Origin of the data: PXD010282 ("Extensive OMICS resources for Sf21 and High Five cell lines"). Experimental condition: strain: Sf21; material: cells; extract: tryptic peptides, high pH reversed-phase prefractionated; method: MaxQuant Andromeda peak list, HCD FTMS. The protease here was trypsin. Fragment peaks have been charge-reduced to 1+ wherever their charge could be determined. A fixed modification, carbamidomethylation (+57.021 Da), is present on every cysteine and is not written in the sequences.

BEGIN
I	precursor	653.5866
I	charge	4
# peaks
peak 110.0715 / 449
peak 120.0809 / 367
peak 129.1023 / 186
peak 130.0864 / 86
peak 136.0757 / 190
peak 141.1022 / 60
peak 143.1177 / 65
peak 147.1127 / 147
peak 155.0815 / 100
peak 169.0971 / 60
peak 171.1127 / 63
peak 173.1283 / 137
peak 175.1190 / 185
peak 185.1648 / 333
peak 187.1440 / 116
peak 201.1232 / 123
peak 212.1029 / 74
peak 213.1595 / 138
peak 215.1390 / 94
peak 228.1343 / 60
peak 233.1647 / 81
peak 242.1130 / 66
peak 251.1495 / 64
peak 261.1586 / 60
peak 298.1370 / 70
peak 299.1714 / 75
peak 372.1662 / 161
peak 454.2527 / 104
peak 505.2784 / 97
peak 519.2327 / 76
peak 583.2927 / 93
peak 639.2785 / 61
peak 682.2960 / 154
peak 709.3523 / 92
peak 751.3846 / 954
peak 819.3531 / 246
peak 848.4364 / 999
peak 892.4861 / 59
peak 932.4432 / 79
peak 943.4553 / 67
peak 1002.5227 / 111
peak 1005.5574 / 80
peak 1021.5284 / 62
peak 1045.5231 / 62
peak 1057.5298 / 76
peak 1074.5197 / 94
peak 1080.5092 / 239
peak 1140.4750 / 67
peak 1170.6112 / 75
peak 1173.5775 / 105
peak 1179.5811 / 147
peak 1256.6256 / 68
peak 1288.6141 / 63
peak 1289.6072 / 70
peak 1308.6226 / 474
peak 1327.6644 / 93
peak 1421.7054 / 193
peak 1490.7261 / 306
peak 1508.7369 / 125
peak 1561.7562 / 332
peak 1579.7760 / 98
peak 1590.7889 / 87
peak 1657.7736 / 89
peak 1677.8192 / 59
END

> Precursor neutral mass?
Computed: 2610.317 Da. Method: (m/z − 1.00728) × 4.

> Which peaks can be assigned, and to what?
[(110.0715, "imm H"), (136.0757, "imm Y"), (141.1022, "int AP-CO"), (169.0971, "int AP"), (173.1283, "int IS-CO"), (175.1190, "y1"), (187.1440, "int LT-CO"), (201.1232, "int IS"), (215.1390, "int LT"), (251.1495, "int HL"), (298.1370, "int PAE"), (372.1662, "b3"), (454.2527, "y4"), (583.2927, "y5"), (751.3846, "y7"), (848.4364, "y8"), (943.4553, "b8"), (1080.5092, "b9"), (1179.5811, "b10"), (1308.6226, "b11"), (1421.7054, "b12"), (1490.7261, "b13-H2O"), (1508.7369, "b13"), (1561.7562, "b14-H2O"), (1579.7760, "b14")]

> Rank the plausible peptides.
{"YAHLTDELHVEISALAPPAEAHAR": "85%", "YAHLTDELHVEISAIAPPAEAHAR": "10%"}

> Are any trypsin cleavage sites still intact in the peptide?
The peptide contains none.

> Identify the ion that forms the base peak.
The m/z 848.4364 peak is y8, meaning the last 8 residues (PPAEAHAR), charge 1+.

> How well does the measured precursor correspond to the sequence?
The calculated m/z comes out at 653.5870, for an error of -0.7 ppm.